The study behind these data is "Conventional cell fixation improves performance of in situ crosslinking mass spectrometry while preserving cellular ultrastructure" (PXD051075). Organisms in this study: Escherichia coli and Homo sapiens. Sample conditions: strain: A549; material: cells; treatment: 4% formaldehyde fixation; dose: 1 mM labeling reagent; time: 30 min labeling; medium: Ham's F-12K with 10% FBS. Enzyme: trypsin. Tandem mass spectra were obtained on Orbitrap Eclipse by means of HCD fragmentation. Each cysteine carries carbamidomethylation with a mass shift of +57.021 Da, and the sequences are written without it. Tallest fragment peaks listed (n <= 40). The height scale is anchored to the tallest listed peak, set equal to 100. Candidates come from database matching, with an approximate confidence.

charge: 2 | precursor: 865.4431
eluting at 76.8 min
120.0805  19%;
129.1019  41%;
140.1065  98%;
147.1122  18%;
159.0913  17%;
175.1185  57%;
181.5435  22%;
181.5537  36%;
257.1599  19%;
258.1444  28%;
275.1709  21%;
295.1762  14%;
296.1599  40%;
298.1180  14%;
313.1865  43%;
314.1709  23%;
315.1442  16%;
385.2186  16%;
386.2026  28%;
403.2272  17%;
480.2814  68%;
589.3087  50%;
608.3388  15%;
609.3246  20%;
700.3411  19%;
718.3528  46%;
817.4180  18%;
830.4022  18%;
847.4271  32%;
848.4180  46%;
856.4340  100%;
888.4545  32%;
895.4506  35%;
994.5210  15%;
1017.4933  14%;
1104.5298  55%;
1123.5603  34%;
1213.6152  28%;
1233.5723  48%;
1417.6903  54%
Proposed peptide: QK[Propionyl]K[Propionyl]ESEAVEWQQK - probable
Modified residues: propionylation on K2 and propionylation on K3; Theoretical neutral mass: 1728.8683 Da; Matched intensity: 72%; Backbone bonds with an ion: 11 of 12; From protein: Moesin (MSN, P26038)
Labelled peaks:
856.4340 precursor-H2O²⁺
480.2814 b3-NH3
1104.5298 y9
1417.6903 y11
589.3087 y4
1233.5723 y10
718.3528 y5
313.1865 b2
129.1019 y1-H2O
296.1599 b2-NH3
895.4506 b7-H2O
1123.5603 b9-H2O
888.4545 y7
386.2026 y3-NH3
258.1444 y2-NH3
314.1709 int. K[Propionyl]E
275.1709 y2
609.3246 b4-NH3
700.3411 y5-H2O
257.1599 y2-H2O
147.1122 y1
817.4180 y6
403.2272 y3
159.0913 imm(W)
315.1442 int. WQ
385.2186 y3-H2O
994.5210 b8-H2O
608.3388 b4-H2O
1017.4933 y8
295.1762 b2-H2O